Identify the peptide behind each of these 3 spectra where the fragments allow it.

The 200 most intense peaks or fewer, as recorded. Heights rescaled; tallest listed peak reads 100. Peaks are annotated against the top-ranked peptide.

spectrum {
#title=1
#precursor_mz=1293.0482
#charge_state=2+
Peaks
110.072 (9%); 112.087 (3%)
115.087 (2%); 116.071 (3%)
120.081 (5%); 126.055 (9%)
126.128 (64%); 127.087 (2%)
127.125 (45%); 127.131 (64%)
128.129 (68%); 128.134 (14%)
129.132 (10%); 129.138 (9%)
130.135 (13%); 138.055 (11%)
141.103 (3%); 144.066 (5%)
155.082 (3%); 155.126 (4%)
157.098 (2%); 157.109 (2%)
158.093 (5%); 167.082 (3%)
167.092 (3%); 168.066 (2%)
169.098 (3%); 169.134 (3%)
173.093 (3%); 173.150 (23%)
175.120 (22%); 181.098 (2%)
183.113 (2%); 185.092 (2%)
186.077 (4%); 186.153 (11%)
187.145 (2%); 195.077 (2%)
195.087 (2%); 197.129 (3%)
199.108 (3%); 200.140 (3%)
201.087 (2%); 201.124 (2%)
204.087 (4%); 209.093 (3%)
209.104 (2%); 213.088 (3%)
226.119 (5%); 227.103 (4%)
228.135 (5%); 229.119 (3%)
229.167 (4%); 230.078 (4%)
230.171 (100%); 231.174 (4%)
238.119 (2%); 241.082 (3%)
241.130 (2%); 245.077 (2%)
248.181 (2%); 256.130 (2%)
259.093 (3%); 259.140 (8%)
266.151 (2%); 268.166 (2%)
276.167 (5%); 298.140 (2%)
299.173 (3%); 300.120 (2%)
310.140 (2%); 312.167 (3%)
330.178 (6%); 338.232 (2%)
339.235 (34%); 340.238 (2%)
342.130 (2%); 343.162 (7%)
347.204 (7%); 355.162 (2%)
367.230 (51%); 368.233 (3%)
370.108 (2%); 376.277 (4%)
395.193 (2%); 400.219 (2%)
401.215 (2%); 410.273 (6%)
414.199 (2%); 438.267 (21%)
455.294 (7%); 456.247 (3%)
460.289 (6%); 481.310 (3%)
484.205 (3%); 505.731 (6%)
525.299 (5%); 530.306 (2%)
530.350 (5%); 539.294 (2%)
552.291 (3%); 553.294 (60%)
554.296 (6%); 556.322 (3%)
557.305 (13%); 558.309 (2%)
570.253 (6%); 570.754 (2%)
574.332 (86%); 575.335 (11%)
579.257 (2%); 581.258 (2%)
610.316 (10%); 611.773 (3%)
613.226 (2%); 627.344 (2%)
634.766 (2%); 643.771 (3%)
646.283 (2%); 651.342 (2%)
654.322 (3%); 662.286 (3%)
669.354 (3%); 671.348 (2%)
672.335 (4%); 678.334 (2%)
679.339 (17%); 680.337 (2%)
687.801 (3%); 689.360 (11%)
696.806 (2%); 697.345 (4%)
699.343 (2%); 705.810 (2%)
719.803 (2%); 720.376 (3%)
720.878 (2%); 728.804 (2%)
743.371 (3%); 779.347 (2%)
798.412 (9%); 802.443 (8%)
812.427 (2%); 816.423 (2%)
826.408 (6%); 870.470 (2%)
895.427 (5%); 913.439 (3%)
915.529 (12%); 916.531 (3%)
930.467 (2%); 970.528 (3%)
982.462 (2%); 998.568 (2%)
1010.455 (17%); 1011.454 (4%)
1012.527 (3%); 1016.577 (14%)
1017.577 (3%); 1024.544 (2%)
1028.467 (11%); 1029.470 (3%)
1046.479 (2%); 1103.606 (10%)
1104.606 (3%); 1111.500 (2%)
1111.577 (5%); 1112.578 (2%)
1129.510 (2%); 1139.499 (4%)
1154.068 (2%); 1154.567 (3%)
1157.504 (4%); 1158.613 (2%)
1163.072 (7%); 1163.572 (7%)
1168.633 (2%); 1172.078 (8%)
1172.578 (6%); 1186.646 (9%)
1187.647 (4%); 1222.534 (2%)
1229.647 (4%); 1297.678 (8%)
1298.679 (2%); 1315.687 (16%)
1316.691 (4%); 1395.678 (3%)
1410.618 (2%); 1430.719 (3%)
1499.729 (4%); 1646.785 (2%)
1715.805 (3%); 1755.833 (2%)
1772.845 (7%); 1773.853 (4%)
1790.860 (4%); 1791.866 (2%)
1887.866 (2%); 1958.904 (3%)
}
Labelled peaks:
175.120 y1
276.167 y2
347.204 y3
460.289 y4
574.332 y5
689.360 y6
802.443 y7
915.529 y8
1016.577 y9
367.230 b1
438.267 b2
553.294 b3
610.316 b4
697.345 b5
157.109 y1-18
158.093 y1-17
259.140 y2-17
330.178 y3-17
556.322 y5-18
557.305 y5-17
671.348 y6-18
672.335 y6-17
998.568 y9-18
679.339 b5-18
826.408 b6-18
913.439 b7-98
1028.467 b8-98
1157.504 b9-98
339.235 a1
410.273 a2
525.299 a3
669.354 a5
155.082 int. AT-18
173.093 int. AT
200.140 int. NL-28
201.124 int. LD-28
228.135 int. NL
229.119 int. LD
230.078 int. DN
245.077 int. DE
299.173 int. NLA
343.162 int. LDN
400.219 int. NLAT
414.199 int. DNLA
456.247 int. ILDN
110.072 H immonium
112.087 R-17 immonium
120.081 F immonium
230.171 tag ion
126.128 tag reporter
127.125 tag reporter
127.131 tag reporter
128.129 tag reporter
128.134 tag reporter
129.132 tag reporter
129.138 tag reporter
130.135 tag reporter
231.174 tag ion iso1
340.238 a1 iso1
368.233 b1 iso1
554.296 b3 iso1
558.309 y5-17 iso1
575.335 y5 iso1
680.337 b5-18 iso1
916.531 y8 iso1
1017.577 y9 iso1
1029.470 b8-98 iso1
Call: (+229.16)-HADGSFS(+79.97)DEM(+15.99)S(+79.97)TILDNLATR [moderate, 80%]; alternatively (+229.16)-HADGS(+79.97)FSDEM(+15.99)S(+79.97)TILDNLATR [very low, 10%]; alternatively (+229.16)-HADGSFS(+79.97)DEM(+15.99)ST(+79.97)ILDNLATR [very low, 5%]
The fragments leave the site open.

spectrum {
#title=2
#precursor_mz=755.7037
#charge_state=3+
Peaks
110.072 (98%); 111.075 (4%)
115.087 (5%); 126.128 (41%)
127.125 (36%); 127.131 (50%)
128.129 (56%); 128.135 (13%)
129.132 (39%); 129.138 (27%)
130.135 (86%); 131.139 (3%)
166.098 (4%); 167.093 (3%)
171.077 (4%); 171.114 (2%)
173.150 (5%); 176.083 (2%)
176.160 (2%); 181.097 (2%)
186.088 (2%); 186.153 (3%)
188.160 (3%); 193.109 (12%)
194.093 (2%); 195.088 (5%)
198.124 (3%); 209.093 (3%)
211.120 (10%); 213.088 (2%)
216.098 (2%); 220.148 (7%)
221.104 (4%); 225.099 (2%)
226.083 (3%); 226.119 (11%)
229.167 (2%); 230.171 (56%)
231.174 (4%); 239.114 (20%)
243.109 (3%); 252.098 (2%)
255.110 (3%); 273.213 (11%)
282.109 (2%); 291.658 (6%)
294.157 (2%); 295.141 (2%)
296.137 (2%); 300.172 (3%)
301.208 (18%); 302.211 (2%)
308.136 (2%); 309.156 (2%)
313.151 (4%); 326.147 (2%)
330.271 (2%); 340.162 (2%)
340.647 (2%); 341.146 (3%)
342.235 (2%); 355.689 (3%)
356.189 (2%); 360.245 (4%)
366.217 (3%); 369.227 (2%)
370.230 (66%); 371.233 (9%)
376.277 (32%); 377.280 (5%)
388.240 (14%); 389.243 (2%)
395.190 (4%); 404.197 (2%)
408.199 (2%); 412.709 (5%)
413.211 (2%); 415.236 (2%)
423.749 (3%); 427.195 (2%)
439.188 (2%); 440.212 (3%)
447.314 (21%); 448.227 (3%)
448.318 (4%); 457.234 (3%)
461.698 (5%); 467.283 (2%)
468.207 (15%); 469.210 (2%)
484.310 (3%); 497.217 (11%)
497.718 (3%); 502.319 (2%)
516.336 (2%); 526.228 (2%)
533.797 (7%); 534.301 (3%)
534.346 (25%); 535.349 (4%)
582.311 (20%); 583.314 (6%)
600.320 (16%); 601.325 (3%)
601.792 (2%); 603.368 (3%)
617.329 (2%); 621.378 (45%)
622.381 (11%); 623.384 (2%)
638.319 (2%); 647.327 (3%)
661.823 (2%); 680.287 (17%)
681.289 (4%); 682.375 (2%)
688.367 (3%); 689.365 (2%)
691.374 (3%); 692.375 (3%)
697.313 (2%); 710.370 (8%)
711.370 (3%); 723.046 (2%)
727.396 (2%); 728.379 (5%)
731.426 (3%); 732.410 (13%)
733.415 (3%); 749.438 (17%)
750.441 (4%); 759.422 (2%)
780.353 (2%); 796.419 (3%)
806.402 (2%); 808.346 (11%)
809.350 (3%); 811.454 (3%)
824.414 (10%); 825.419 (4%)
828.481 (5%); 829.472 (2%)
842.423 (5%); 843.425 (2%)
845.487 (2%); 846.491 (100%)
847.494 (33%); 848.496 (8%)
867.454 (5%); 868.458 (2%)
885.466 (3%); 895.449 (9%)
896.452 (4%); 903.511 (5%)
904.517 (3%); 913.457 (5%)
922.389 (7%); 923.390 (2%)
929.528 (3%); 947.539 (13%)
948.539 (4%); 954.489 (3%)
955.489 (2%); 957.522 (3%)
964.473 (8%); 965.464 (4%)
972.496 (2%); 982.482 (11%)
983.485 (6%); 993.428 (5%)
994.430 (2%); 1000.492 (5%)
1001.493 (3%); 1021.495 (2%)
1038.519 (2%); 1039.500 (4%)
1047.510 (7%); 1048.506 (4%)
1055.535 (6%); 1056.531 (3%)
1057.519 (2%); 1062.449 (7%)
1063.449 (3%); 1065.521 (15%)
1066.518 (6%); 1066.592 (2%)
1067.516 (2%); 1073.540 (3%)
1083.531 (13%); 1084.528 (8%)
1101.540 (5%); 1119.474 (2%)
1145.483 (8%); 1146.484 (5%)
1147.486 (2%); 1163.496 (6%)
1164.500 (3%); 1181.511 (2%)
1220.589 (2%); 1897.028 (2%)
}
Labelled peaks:
376.277 y1
447.314 y2
534.346 y3
621.378 y4
749.438 y5
846.491 y6
423.749 y6^2+
947.539 y7
301.208 b1
468.207 b2
680.287 b4
808.346 b5
922.389 b6
993.428 b7
1181.511 b9
516.336 y3-18
603.368 y4-18
731.426 y5-18
732.410 y5-17
366.217 y5-18^2+
828.481 y6-18
829.472 y6-17
415.236 y6-17^2+
929.528 y7-18
1066.592 y8-18
533.797 y8-18^2+
370.230 b2-98
467.283 b3-98
582.311 b4-98
710.370 b5-98
824.414 b6-98
895.449 b7-98
982.482 b8-98
1062.449 b8-18
1083.531 b9-98
1163.496 b9-18
1220.589 b10-98
273.213 a1
440.212 a2
780.353 a5
723.046 parent-98^3+
186.088 int. NA
198.124 int. PQ-28
211.120 int. TH-28
213.088 int. PD
216.098 int. QS
221.104 int. TH-18
226.119 int. PQ
239.114 int. TH
243.109 int. QN
295.141 int. PQS-18
308.136 int. STH-18
313.151 int. PQS
326.147 int. STH
340.162 int. THT
341.146 int. PDQ
427.195 int. STHT
526.228 int. PDQNA
110.072 H immonium
230.171 tag ion
126.128 tag reporter
127.125 tag reporter
127.131 tag reporter
128.129 tag reporter
128.135 tag reporter
129.132 tag reporter
129.138 tag reporter
130.135 tag reporter
131.139 tag reporter
111.075 H immonium iso1
231.174 tag ion iso1
302.211 b1 iso1
371.233 b2-98 iso1
377.280 y1 iso1
448.318 y2 iso1
469.210 b2 iso1
534.301 y8-18^2+ iso1
535.349 y3 iso1
583.314 b4-98 iso1
622.381 y4 iso1
623.384 y4 iso2
681.289 b4 iso1
711.370 b5-98 iso1
733.415 y5-17 iso1
750.441 y5 iso1
809.350 b5 iso1
825.419 b6-98 iso1
847.494 y6 iso1
848.496 y6 iso2
896.452 b7-98 iso1
923.390 b6 iso1
948.539 y7 iso1
983.485 b8-98 iso1
994.430 b7 iso1
1063.449 b8-18 iso1
1084.528 b9-98 iso1
1164.500 b9-18 iso1
Call: (+229.16)-AS(+79.97)PDQNASTHTPQSSAK(+229.16) [very high, 99%]
Molecular formula: C85[13C]8H152N25[15N]2O36P; Mass error: +2.3 ppm; Cleavages seen: 14 of 16

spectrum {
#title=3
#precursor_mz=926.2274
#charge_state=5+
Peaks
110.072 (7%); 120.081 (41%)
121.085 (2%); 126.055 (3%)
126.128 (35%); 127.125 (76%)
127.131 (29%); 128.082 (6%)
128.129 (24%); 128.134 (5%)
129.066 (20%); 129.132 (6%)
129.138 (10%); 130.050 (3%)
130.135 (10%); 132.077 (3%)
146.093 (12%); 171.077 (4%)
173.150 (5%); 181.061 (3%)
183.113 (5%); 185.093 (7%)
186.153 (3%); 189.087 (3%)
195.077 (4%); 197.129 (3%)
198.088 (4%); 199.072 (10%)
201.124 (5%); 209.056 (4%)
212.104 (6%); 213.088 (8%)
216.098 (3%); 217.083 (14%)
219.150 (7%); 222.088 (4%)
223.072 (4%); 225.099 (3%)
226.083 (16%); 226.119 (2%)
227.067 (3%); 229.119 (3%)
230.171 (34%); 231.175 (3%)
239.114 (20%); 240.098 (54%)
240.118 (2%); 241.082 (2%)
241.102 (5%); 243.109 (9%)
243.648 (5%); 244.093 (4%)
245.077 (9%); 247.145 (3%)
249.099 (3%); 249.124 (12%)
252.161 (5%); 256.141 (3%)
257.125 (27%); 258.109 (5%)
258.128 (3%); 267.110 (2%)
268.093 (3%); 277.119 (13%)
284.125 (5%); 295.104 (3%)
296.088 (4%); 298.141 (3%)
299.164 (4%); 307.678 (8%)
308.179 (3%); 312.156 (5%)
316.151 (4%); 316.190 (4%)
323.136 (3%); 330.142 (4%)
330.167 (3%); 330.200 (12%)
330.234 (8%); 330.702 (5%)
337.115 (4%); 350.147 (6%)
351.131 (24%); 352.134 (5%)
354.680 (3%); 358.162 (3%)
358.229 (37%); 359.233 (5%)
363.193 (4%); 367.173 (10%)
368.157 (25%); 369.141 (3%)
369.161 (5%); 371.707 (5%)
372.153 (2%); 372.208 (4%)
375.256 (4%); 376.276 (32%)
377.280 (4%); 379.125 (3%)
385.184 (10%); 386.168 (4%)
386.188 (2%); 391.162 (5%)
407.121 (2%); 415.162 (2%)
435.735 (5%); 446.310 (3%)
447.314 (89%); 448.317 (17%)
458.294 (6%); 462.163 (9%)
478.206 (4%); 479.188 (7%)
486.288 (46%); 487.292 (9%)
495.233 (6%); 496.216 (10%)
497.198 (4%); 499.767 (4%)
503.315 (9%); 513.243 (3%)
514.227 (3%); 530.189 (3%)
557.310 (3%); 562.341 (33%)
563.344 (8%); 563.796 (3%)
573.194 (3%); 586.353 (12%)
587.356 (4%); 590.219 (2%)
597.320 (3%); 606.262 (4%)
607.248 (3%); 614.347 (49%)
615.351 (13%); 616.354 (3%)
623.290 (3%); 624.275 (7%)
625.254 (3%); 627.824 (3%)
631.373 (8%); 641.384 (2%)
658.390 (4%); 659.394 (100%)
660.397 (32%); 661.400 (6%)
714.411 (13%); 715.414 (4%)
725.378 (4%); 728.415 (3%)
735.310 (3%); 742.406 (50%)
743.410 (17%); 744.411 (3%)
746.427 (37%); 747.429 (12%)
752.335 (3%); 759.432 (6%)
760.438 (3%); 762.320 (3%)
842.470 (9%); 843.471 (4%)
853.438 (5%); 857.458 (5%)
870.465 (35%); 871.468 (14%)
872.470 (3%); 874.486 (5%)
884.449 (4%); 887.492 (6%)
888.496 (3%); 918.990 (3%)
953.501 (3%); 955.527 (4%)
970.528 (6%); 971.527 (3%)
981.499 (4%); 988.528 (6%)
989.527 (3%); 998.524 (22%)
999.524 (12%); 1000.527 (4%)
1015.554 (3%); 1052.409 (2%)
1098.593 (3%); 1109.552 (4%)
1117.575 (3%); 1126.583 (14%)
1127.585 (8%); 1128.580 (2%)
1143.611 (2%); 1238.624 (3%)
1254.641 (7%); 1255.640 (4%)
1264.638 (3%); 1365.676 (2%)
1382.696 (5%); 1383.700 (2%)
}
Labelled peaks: no ion series assigned
Call: no confident match

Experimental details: This sample is of Mus musculus origin.